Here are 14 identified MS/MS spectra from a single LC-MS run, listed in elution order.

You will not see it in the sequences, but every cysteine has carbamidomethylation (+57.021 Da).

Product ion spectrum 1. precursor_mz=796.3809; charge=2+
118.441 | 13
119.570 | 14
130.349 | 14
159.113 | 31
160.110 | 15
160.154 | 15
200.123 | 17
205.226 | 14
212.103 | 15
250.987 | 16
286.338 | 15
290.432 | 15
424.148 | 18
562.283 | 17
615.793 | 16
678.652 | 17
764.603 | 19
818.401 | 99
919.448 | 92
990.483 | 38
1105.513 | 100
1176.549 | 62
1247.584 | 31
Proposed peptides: {"SVGTAADATGGAAADAGTK": 0.90}
Modified residues: none
Assigned peaks: {"562.283": "y6", "818.401": "y10", "919.448": "y11", "990.483": "y12", "1105.513": "y13", "1176.549": "y14", "1247.584": "y15", "159.113": "a2"}

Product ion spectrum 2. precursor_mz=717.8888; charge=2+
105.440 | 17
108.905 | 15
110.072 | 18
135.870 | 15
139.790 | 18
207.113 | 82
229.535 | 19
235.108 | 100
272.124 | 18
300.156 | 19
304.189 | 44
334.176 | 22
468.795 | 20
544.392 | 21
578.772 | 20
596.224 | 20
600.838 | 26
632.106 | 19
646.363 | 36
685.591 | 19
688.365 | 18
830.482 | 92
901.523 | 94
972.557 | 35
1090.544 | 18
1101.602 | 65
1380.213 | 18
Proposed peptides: {"AYVEAALASQQRK": 0.99}
Modified residues: none
Assigned peaks: {"646.363": "y5", "830.482": "y7", "901.523": "y8", "972.557": "y9", "1101.602": "y10", "600.838": "y11(2+)", "235.108": "b2", "334.176": "b3", "207.113": "a2", "272.124": "int(EAA)", "300.156": "int(VEA)"}

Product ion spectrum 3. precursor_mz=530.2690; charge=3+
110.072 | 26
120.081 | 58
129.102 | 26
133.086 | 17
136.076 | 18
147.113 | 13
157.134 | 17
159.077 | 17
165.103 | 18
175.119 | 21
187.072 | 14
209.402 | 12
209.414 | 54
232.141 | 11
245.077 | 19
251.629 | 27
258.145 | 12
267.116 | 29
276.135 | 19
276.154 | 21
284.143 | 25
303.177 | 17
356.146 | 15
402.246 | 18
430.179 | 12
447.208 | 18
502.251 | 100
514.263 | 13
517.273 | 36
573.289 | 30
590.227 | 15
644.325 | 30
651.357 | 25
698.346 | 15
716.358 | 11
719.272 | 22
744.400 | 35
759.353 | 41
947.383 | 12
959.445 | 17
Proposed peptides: {"REEVTTEGGLDVAGR": 0.99}
Modified residues: none
Assigned peaks: {"175.119": "y1", "232.141": "y2", "303.177": "y3", "402.246": "y4", "517.273": "y5", "744.400": "y8", "514.263": "b4", "716.358": "b6", "959.445": "b9", "698.346": "b6-H2O"}

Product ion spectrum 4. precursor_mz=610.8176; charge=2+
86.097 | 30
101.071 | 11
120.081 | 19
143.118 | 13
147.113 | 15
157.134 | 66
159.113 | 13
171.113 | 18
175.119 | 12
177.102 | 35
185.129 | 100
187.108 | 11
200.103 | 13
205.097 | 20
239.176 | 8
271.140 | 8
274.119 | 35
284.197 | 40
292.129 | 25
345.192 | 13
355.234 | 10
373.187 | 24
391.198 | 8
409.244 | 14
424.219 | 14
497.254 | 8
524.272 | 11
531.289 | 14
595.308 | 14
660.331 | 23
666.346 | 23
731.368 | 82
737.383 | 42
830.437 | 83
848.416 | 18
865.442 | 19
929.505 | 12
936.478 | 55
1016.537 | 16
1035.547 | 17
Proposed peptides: {"GFSVVAEEVQR": 0.99}
Modified residues: none
Assigned peaks: {"175.119": "y1", "531.289": "y4", "660.331": "y5", "731.368": "y6", "830.437": "y7", "929.505": "y8", "1016.537": "y9", "205.097": "b2", "292.129": "b3", "391.198": "b4", "274.119": "b3-H2O", "373.187": "b4-H2O", "177.102": "a2", "143.118": "int(VA-CO)", "159.113": "int(SV-CO)", "171.113": "int(VA)", "187.108": "int(SV)", "101.071": "immonium Q", "120.081": "immonium F"}
Probably co-isolated: ALVAQAAADYVK (2+, m/z 610.34): y1 147.113, b2 185.129, b3 284.197, b4 355.234, y3 409.244, y4 524.272, y5 595.308, y6 666.346, y7 737.383, y8 865.442, y9 936.478, y10 1035.547

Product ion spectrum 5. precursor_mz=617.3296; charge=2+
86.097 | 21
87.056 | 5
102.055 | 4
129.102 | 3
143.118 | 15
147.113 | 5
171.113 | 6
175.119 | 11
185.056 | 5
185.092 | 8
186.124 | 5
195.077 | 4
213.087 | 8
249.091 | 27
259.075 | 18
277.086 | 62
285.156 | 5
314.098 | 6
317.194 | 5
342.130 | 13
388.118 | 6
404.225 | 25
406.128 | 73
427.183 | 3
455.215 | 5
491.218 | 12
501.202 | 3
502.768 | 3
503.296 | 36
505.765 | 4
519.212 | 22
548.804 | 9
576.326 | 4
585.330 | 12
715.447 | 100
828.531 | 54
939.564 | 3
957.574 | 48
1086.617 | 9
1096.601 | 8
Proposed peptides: {"M[Oxidation]EEIVIVSAAR": 0.99}
Modified residues: oxidation on M1
Assigned peaks: {"175.119": "y1", "317.194": "y3", "404.225": "y4", "503.296": "y5", "715.447": "y7", "828.531": "y8", "957.574": "y9", "1086.617": "y10", "277.086": "b2", "406.128": "b3", "519.212": "b4", "939.564": "y9-H2O", "213.087": "b2-CH4SO", "259.075": "b2-H2O", "342.130": "b3-CH4SO", "388.118": "b3-H2O", "455.215": "b4-CH4SO", "501.202": "b4-H2O", "249.091": "a2", "491.218": "a4", "585.330": "p-CH4SO(2+)", "86.097": "immonium L/I", "102.055": "immonium E"}

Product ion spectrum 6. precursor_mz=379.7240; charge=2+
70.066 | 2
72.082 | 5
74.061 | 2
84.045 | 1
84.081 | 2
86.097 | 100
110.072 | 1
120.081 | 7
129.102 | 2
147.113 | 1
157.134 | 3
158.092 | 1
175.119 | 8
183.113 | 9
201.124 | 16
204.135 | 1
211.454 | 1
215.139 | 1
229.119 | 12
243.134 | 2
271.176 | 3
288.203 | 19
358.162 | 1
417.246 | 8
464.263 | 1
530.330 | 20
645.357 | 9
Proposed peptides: {"LDNLVGK": 0.90}
Modified residues: none
Assigned peaks: {"147.113": "y1", "204.135": "y2", "530.330": "y5", "645.357": "y6", "229.119": "b2", "129.102": "y1-H2O", "201.124": "a2", "72.082": "immonium V", "84.081": "immonium K-NH3", "86.097": "immonium L/I"}

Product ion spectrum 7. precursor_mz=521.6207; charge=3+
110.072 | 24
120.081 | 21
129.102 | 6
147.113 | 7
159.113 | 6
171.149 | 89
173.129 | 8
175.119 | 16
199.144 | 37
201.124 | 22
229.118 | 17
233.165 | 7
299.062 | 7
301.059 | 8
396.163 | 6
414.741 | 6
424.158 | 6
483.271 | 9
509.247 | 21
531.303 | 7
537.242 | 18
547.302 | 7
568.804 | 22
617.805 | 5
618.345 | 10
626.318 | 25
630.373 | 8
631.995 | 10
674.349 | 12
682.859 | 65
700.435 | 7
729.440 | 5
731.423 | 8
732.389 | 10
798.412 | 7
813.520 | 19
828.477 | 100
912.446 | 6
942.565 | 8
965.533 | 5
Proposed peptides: {"VVLDGNHPLAGMALR": 0.99}
Modified residues: none
Assigned peaks: {"175.119": "y1", "547.302": "y5", "618.345": "y6", "731.423": "y7", "828.477": "y8", "414.741": "y8(2+)", "965.533": "y9", "483.271": "y9(2+)", "568.804": "y11(2+)", "626.318": "y12(2+)", "682.859": "y13(2+)", "732.389": "y14(2+)", "199.144": "b2", "617.805": "y12-NH3(2+)", "674.349": "y13-NH3(2+)", "171.149": "a2", "201.124": "int(LD-CO)", "229.118": "int(LD)", "424.158": "int(DGNH)", "110.072": "immonium H"}

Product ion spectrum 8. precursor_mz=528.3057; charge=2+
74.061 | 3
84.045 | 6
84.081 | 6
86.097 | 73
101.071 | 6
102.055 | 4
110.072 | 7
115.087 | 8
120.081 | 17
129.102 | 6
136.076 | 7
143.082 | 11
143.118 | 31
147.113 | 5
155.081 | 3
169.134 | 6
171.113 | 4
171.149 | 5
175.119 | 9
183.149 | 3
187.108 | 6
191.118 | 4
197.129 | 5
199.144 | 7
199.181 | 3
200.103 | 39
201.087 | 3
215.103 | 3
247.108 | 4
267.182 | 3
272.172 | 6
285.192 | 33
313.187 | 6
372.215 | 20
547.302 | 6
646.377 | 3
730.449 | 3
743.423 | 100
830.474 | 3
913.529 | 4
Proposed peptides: {"AAGIPVCLVR": 0.99}
Modified residues: only the fixed ones
Assigned peaks: {"175.119": "y1", "547.302": "y4", "646.377": "y5", "743.423": "y6", "372.215": "y6(2+)", "913.529": "y8", "143.082": "b2", "200.103": "b3", "313.187": "b4", "115.087": "a2", "285.192": "a4", "143.118": "int(GI-CO)", "169.134": "int(PV-CO)", "171.113": "int(GI)", "197.129": "int(PV)", "86.097": "immonium L/I"}

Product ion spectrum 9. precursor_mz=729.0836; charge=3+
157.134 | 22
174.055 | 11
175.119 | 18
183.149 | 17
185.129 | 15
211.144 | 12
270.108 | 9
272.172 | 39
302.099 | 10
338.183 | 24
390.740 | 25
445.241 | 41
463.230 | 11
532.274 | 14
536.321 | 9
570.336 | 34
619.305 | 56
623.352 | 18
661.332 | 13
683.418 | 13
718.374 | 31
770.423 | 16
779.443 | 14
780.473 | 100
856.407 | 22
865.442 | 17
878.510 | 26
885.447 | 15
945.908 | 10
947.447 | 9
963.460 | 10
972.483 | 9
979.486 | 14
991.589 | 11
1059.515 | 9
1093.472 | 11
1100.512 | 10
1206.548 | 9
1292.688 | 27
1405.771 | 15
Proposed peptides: {"DTPRPVLVIDGELPLGAAPVR": 0.90}
Modified residues: none
Assigned peaks: {"175.119": "y1", "570.336": "y6", "683.418": "y7", "780.473": "y8", "390.740": "y8(2+)", "779.443": "b7", "878.510": "b8", "991.589": "b9", "1292.688": "b12", "1405.771": "b13", "302.099": "int(DGE)"}

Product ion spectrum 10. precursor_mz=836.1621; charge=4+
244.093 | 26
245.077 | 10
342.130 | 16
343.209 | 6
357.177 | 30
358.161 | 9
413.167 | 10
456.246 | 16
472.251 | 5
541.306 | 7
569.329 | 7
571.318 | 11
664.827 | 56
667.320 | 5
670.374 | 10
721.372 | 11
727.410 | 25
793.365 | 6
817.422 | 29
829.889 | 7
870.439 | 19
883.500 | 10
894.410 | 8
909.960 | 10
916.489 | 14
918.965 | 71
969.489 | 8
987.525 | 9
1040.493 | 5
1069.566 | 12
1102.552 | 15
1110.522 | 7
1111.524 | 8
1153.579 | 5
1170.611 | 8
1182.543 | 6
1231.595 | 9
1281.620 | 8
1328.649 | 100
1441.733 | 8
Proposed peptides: {"TTGCSGLAYKLEYVDELLPEDAVFESHGIK": 0.90}
Modified residues: only the fixed ones
Assigned peaks: {"541.306": "y5", "817.422": "y7", "916.489": "y8", "987.525": "y9", "1102.552": "y10", "1231.595": "y11", "1328.649": "y12", "664.827": "y12(2+)", "1441.733": "y13", "721.372": "y13(2+)", "1281.620": "b12", "829.889": "b15(2+)", "894.410": "b16(2+)", "245.077": "int(DE)", "342.130": "int(PED)", "358.161": "int(DEL)", "413.167": "int(PEDA)"}

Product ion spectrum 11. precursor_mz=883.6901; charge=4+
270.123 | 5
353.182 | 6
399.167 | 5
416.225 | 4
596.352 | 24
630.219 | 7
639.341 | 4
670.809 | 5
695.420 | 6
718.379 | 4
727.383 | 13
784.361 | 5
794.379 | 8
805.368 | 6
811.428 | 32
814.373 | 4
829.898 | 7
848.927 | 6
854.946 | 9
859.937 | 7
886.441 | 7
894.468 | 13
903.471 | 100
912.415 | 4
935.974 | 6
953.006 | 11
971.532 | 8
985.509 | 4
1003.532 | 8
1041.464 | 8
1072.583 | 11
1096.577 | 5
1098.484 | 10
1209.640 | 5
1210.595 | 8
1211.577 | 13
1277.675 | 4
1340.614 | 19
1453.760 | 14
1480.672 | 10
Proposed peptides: {"AADKPWDGAEGLEWTVPSPAPFHTFEVPPQVR": 0.99}
Modified residues: none
Assigned peaks: {"596.352": "y5", "695.420": "y6", "971.532": "y8", "1072.583": "y9", "1209.640": "y10", "1453.760": "y12", "727.383": "y12(2+)", "811.428": "y14(2+)", "854.946": "y15(2+)", "903.471": "y16(2+)", "953.006": "y17(2+)", "1003.532": "y18(2+)", "1096.577": "y19(2+)", "784.361": "b7", "912.415": "b9", "1041.464": "b10", "1098.484": "b11", "1211.577": "b12", "1340.614": "b13", "670.809": "b13(2+)", "814.373": "b15(2+)", "718.379": "y12-H2O(2+)", "894.468": "y16-H2O(2+)", "805.368": "b15-H2O(2+)", "353.182": "int(PSPA)", "399.167": "int(PWD)"}

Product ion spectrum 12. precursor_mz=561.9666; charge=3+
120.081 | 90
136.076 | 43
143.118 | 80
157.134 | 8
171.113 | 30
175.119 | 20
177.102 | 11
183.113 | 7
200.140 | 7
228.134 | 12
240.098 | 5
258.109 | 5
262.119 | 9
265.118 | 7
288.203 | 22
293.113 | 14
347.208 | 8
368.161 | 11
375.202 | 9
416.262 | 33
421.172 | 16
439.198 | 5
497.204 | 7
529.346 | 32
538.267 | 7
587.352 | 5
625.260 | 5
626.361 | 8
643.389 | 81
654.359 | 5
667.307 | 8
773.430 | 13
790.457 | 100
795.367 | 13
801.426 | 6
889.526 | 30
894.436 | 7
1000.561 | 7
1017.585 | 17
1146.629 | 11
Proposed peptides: {"AVGFYEQVFNIQLR": 0.99}
Modified residues: none
Assigned peaks: {"175.119": "y1", "288.203": "y2", "416.262": "y3", "529.346": "y4", "643.389": "y5", "790.457": "y6", "889.526": "y7", "1017.585": "y8", "1146.629": "y9", "171.113": "b2", "228.134": "b3", "375.202": "b4", "538.267": "b5", "667.307": "b6", "795.367": "b7", "894.436": "b8", "626.361": "y5-NH3", "773.430": "y6-NH3", "1000.561": "y8-NH3", "143.118": "a2", "200.140": "a3", "347.208": "a4", "240.098": "int(EQ-H2O)", "258.109": "int(EQ)", "262.119": "int(FN)", "265.118": "int(YE-CO)", "293.113": "int(YE)", "368.161": "int(GFY)", "421.172": "int(YEQ)", "497.204": "int(GFYE)", "120.081": "immonium F", "136.076": "immonium Y"}

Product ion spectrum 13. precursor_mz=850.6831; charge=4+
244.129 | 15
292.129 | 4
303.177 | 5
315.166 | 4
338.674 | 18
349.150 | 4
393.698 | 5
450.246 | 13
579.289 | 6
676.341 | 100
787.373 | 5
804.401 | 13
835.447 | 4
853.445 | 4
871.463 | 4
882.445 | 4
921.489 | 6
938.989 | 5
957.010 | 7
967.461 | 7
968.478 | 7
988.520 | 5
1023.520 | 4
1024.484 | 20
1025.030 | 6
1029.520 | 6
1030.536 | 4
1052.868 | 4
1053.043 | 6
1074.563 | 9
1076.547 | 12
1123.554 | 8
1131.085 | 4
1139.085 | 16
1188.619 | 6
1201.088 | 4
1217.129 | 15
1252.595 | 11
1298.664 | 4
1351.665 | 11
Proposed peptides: {"TAAAQDITVKLDDELVDHLVEVGYQPEFGAR": 0.99}
Modified residues: none
Assigned peaks: {"303.177": "y3", "450.246": "y4", "579.289": "y5", "676.341": "y6", "338.674": "y6(2+)", "804.401": "y7", "967.461": "y8", "1024.484": "y9", "1123.554": "y10", "1252.595": "y11", "1351.665": "y12", "1029.520": "y18(2+)", "1201.088": "y21(2+)", "1052.868": "y28(3+)", "1076.547": "y29(3+)", "244.129": "b3", "315.166": "b4", "968.478": "b18(2+)", "1025.030": "b19(2+)", "1074.563": "b20(2+)", "1139.085": "b21(2+)", "1188.619": "b22(2+)", "1217.129": "b23(2+)", "1298.664": "b24(2+)", "787.373": "y7-NH3", "393.698": "y7-H2O(2+)", "853.445": "b9-H2O", "292.129": "int(YQ)", "349.150": "int(GYQ)"}

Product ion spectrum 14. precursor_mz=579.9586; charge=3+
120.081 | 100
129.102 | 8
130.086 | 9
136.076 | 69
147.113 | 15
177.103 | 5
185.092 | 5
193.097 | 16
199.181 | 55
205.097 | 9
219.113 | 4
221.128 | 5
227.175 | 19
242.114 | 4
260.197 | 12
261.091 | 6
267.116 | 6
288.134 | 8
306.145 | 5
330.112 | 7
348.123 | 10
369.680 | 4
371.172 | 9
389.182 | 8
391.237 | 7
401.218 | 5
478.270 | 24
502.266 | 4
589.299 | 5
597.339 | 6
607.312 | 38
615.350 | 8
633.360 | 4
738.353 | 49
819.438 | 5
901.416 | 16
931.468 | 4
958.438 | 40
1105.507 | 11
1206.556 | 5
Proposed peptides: {"LIFGTTFGYMESMLK": 0.99}
Modified residues: none
Assigned peaks: {"147.113": "y1", "260.197": "y2", "391.237": "y3", "478.270": "y4", "607.312": "y5", "738.353": "y6", "369.680": "y6(2+)", "901.416": "y7", "958.438": "y8", "1105.507": "y9", "1206.556": "y10", "227.175": "b2", "633.360": "b6", "129.102": "y1-H2O", "130.086": "y1-NH3", "589.299": "y5-H2O", "615.350": "b6-H2O", "819.438": "b8-H2O", "199.181": "a2", "177.103": "int(FG-CO)", "205.097": "int(FG)", "261.091": "int(ME)", "288.134": "int(FGT-H2O)", "306.145": "int(FGT)", "330.112": "int(MES-H2O)", "348.123": "int(MES)", "120.081": "immonium F", "136.076": "immonium Y"}

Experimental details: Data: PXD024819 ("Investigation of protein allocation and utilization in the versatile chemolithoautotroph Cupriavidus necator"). Organism(s): Cupriavidus necator H16. Experimental condition: strain: H16 (DSM 428); genome: GCA_000009285.2; material: whole cells; setting: chemostat steady state; medium: minimal medium, ammonium limitation (fructose carbon source); dilution rate: 0.25 per hour. Digest: trypsin. Fragmentation: HCD; instrument: Q Exactive HF.